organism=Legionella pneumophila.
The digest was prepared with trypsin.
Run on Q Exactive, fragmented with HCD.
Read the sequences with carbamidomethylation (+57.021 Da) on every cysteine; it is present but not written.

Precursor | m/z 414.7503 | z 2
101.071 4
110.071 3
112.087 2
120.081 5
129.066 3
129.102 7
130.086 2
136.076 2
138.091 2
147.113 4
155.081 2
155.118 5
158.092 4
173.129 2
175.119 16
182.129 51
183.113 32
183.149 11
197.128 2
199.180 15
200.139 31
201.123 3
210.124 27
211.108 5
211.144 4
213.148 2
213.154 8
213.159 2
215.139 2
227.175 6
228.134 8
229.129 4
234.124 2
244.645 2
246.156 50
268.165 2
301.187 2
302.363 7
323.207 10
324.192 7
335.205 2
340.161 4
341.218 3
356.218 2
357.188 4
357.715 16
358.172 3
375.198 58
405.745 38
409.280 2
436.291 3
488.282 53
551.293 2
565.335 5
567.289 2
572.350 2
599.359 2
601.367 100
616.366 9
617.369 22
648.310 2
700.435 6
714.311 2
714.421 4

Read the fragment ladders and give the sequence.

Precursor at m/z 414.7503 and 2+, hence neutral mass 827.486 Da.

The y-ion series, read from the C-terminus, with a start of 19.018 (water plus a proton):
y1 175.119: +156.101 = R
y2 246.156: +71.037 = A
y3 375.198: +129.042 = E
y4 488.282: +113.084 = L/I
y5 601.367: +113.085 = L/I
y6 700.435: +99.068 = V
Delta mass, final y ion to intact peptide (MH+): 128.06 = Q

The b series goes from the N-terminus, and its starting value is a proton (1.007):
b2 228.134: +227.127 = a gap, perhaps A + R, or L/I + N, or Q + V
b3 341.218: +113.084 = L/I

The sequence assigned to this spectrum is QVLIEAR, and its computed mass is 827.487 Da. The masses do not tell L from I, so that choice is not read from the ladders.

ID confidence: high
Assignments: 601.37 -> y5 | 375.20 -> y3 | 488.28 -> y4 | 246.16 -> y2 | 405.75 -> precursor-H2O++ | 200.14 -> a2 | 210.12 -> b2-H2O | 175.12 -> y1 | 199.18 -> internal LI-CO | 323.21 -> b3-H2O | 228.13 -> b2 | 324.19 -> b3-NH3 | 700.44 -> y6 | 227.18 -> internal LI | 565.34 -> b5-H2O | 211.11 -> b2-NH3 | 101.07 -> a1 | 357.19 -> y3-H2O | 158.09 -> y1-NH3 | 229.13 -> y2-NH3 | 341.22 -> b3 | 358.17 -> y3-NH3 | 436.29 -> b4-H2O | 301.19 -> y5++ | 112.09 -> imm. R-NH3 | 244.65 -> y4++ | 213.16 -> internal VL | 356.22 -> internal LIE